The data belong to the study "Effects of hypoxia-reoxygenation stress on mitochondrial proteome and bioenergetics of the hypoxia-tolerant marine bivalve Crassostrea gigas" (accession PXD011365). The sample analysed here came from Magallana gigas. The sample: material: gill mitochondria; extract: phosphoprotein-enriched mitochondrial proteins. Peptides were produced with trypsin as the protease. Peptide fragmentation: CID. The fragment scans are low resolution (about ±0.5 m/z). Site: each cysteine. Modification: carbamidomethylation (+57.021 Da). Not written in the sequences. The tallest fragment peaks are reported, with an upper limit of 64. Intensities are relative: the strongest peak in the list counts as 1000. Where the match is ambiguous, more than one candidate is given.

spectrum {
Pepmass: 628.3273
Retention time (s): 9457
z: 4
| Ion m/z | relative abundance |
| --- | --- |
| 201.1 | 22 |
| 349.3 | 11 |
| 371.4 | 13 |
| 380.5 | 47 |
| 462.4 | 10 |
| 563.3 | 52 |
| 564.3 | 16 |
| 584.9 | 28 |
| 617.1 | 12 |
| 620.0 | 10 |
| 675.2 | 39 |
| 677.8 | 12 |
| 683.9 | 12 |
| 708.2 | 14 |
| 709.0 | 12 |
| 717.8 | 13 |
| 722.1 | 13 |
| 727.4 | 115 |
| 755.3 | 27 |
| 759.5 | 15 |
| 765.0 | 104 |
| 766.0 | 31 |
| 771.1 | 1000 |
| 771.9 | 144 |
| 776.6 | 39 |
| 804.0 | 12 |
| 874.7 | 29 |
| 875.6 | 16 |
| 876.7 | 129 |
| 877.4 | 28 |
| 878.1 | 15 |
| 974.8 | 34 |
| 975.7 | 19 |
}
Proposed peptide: TVMGVVSDFILHHSEVPVTICR(+14.02)
Conf.: 40%
Observed mass: 2509.280 Da
Peak labels:
771.1,y20^3+
876.7,b16^2+
727.4,y19^3+
765.0,y20-18^3+
563.3,y4
380.5,y6^2+
974.8,b18^2+
584.9,b16^3+
201.1,b2
564.3,y4 isotope